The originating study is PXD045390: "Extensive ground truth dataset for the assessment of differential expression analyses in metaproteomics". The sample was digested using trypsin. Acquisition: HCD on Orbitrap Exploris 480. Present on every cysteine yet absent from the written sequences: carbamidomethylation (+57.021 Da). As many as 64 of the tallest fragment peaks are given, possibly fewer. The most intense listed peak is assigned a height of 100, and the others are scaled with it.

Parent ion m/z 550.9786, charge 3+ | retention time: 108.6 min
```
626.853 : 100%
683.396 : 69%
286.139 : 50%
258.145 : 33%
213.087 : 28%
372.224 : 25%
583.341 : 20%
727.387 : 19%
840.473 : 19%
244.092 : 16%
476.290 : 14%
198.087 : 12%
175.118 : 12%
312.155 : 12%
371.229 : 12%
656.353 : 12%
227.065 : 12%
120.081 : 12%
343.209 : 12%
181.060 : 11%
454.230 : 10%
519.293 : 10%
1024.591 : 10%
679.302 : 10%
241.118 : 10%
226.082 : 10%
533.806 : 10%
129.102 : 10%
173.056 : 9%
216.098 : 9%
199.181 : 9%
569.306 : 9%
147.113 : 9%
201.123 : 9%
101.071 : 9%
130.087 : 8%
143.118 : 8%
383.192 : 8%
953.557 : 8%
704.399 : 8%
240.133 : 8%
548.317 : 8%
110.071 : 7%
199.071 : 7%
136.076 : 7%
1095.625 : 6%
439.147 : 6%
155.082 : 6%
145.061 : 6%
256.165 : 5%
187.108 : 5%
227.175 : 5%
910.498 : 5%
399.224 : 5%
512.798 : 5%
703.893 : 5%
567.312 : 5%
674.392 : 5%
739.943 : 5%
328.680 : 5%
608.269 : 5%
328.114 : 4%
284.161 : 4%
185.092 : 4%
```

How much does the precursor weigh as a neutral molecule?
1649.914 Da, from (m/z − 1.00728) × 3.

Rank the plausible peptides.
- N(+0.98)GLLSVDLIRPEPAR | near certain, 98%

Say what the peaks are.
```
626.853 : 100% [y11++]
683.396 : 69% [y12++]
286.139 : 50% [b3]
258.145 : 33% [a3]
213.087 : 28% [?]
372.224 : 25% [?]
583.341 : 20% [y10++]
727.387 : 19% [?]
840.473 : 19% [?]
244.092 : 16% [?]
476.290 : 14% [y8++]
198.087 : 12% [?]
175.118 : 12% [y1]
312.155 : 12% [?]
371.229 : 12% [a4]
656.353 : 12% [?]
227.065 : 12% [?]
120.081 : 12% [?]
343.209 : 12% [y3]
181.060 : 11% [?]
454.230 : 10% [?]
519.293 : 10% [?]
1024.591 : 10% [?]
679.302 : 10% [?]
241.118 : 10% [?]
226.082 : 10% [?]
533.806 : 10% [y9++]
129.102 : 10% [?]
173.056 : 9% [b2]
216.098 : 9% [?]
199.181 : 9% [LL-CO internal]
569.306 : 9% [y5]
147.113 : 9% [?]
201.123 : 9% [LS internal]
101.071 : 9% [?]
130.087 : 8% [?]
143.118 : 8% [?]
383.192 : 8% [?]
953.557 : 8% [?]
704.399 : 8% [?]
240.133 : 8% [?]
548.317 : 8% [?]
110.071 : 7% [?]
199.071 : 7% [?]
136.076 : 7% [?]
1095.625 : 6% [?]
439.147 : 6% [?]
155.082 : 6% [?]
145.061 : 6% [a2]
256.165 : 5% [?]
187.108 : 5% [SV internal]
227.175 : 5% [LL internal]
910.498 : 5% [?]
399.224 : 5% [b4]
512.798 : 5% [?]
703.893 : 5% [?]
567.312 : 5% [b6-H2O]
674.392 : 5% [y12-H2O++]
739.943 : 5% [y13++]
328.680 : 5% [?]
608.269 : 5% [?]
328.114 : 4% [?]
284.161 : 4% [?]
185.092 : 4% [?]
```

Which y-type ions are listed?
y1, y3, y5, y8, y9, y10, y11, y12 and y13.